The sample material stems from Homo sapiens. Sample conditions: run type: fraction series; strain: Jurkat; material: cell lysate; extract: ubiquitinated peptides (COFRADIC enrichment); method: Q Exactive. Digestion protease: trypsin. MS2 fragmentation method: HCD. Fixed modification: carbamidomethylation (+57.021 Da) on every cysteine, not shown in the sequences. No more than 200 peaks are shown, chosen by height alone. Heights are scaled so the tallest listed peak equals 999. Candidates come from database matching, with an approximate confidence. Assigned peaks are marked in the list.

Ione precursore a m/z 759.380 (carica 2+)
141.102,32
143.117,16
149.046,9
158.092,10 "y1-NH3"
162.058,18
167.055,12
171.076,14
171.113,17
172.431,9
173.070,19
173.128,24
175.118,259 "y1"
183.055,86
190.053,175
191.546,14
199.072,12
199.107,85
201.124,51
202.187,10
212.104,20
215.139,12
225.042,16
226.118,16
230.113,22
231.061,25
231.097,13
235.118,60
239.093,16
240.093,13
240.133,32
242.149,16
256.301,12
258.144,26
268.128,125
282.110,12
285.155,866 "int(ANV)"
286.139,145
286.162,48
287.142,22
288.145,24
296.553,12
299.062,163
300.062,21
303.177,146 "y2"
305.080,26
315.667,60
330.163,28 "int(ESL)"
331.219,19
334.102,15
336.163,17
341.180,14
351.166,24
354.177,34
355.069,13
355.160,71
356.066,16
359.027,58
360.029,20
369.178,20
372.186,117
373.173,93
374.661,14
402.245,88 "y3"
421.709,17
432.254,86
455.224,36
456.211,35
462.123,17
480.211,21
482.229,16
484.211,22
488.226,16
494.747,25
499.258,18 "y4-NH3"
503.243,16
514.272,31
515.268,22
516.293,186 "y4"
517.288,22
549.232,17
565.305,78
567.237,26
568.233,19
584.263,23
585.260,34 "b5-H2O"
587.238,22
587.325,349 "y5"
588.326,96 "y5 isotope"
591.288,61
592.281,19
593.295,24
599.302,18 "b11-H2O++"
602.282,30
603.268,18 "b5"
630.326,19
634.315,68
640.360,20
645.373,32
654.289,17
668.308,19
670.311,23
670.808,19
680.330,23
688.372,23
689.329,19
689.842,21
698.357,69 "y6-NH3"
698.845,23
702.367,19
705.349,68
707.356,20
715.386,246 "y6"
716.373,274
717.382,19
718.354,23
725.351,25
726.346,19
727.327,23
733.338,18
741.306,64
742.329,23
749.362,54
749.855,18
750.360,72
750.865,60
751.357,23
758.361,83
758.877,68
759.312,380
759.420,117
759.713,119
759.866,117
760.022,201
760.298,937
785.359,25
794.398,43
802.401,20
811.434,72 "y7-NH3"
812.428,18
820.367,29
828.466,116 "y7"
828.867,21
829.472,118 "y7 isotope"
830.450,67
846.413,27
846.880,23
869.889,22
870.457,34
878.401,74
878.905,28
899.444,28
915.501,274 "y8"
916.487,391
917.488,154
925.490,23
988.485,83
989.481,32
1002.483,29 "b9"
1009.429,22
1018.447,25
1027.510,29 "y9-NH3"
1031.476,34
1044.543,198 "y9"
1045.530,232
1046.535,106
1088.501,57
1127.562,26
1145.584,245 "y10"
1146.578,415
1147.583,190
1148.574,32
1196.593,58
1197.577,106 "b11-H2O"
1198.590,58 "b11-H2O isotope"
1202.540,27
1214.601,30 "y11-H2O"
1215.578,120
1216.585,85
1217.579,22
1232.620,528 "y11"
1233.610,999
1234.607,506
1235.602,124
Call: [Carbamyl]-NKSTESLQANVQR
Reliability: high, 90%
Mods: carbamylation on the N-terminus
Chemical formula: C60H104N22O24
Protein's organism: Homo sapiens
Order taken from the database: N1-K2